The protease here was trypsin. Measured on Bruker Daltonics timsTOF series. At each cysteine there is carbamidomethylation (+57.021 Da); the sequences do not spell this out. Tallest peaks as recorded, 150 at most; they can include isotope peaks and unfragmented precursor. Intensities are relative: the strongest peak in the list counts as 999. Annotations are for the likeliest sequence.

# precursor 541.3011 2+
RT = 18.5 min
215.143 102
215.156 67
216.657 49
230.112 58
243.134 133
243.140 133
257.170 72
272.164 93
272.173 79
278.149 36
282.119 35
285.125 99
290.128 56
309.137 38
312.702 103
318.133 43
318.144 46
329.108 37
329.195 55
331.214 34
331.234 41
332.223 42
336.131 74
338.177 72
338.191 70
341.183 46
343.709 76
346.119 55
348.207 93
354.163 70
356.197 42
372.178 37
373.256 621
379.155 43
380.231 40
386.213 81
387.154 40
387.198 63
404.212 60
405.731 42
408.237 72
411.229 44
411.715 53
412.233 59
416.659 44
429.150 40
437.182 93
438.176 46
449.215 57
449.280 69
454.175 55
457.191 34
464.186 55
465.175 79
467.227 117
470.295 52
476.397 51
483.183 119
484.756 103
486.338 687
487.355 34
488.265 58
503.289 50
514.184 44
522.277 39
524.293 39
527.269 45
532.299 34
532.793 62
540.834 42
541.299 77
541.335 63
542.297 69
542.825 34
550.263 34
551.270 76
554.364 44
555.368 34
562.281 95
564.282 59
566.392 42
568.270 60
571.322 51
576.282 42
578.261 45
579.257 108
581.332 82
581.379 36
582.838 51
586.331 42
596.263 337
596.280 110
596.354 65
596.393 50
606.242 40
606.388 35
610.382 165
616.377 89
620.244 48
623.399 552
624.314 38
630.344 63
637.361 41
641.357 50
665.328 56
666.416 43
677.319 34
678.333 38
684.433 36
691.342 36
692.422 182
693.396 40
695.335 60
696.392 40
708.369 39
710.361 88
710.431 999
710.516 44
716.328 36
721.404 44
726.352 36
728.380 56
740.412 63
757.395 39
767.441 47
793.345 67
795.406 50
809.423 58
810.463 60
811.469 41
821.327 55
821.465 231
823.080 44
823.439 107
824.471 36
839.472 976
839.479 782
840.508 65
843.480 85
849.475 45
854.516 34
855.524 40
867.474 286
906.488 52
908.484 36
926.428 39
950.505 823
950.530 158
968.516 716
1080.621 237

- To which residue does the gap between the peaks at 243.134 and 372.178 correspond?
  The step is 129.044; glutamate (E) has residue mass 129.043 and matches it.

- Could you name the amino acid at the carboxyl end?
  Arginine [R].

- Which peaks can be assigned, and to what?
  243.13 is b2; 354.16 is b3-H2O; 372.18 is b3; 373.26 is y3; 467.23 is internal-ESHI; 483.18 is internal-EESH; 486.34 is y4; 532.30 is precursor-H2O^2; 532.79 is precursor-NH3^2; 568.27 is a5; 578.26 is b5-H2O; 596.26 is b5; 623.40 is y5; 691.34 is b6-H2O; 692.42 is y6-H2O; 710.43 is y6; 821.47 is y7-H2O; 839.47 is y7; 950.51 is y8-H2O; 968.52 is y8

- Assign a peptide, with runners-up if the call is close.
  LEESHIVVR - high

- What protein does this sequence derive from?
  Alpha-galactosidase (melA, P06720, Escherichia coli), residues 46 to 54.

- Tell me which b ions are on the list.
  b2, b3 and b5.

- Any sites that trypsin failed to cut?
  There are none.

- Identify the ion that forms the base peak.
  m/z 710.431 is labelled y6, which refers to the last 6 residues (SHIVVR), charge 1+.